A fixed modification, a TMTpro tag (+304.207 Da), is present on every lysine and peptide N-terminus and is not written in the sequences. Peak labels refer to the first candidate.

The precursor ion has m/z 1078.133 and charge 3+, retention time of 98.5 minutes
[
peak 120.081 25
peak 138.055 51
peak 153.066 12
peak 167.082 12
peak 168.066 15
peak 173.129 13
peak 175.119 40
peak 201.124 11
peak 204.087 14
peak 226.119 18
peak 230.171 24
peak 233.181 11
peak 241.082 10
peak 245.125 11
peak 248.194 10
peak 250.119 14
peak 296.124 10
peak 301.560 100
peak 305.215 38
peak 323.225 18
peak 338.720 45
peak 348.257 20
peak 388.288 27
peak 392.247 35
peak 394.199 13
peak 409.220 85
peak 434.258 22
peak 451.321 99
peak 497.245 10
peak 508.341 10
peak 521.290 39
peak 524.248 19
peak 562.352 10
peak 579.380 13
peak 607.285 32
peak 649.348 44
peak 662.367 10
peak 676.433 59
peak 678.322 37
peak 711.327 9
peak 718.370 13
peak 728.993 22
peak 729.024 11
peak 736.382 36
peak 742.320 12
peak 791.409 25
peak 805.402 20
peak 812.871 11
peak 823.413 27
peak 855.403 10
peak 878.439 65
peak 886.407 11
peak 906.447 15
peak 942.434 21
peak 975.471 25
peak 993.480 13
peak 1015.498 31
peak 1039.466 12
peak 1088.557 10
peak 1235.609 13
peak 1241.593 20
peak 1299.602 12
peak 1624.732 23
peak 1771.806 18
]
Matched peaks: y1+ 175.119, y3+ 409.220, y4+ 524.248, y6+ 742.320, y7+ 855.403, y8+ 942.434, b1+ 392.247, b2+ 521.290, b3+ 649.348, b4+ 736.382, b5+ 823.413, b9+ 1299.602, y2-NH3+ 245.125, y5-CH4SO+ 607.285, y6-CH4SO+ 678.322, y7-CH4SO+ 791.409, y8-CH4SO+ 878.439, y9-CH4SO+ 1015.498, y11-CH4SO+ 1241.593, b4-H2O+ 718.370, b5-H2O+ 805.402, b6-CH4SO+ 906.447, b7-CH4SO+ 993.480, b7-H2O+ 1039.466, b9-CH4SO+ 1235.609, F immonium 120.081, intact tag 305.215
Putative peptide: SEQSSM[Oxidation]SIEFGQES[Phospho]PEHSLAM[Oxidation]DFSR
Chance of being right: 0.65
Runners-up: SEQSSM[Oxidation]S[Phospho]IEFGQESPEHSLAM[Oxidation]DFSR (prob. 0.30)
Positional isomers that this scan does not fully resolve.
Protein match: Microtubule-associated protein 1B (Map1b, P14873)
Residues: 1636-1660
Precursor neutral mass: 3231.377 Da

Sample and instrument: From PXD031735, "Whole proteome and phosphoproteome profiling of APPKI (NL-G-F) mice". Material from Mus musculus was analysed. Peptides were produced with trypsin as the protease. Fragmentation: HCD; instrument: Q Exactive HF.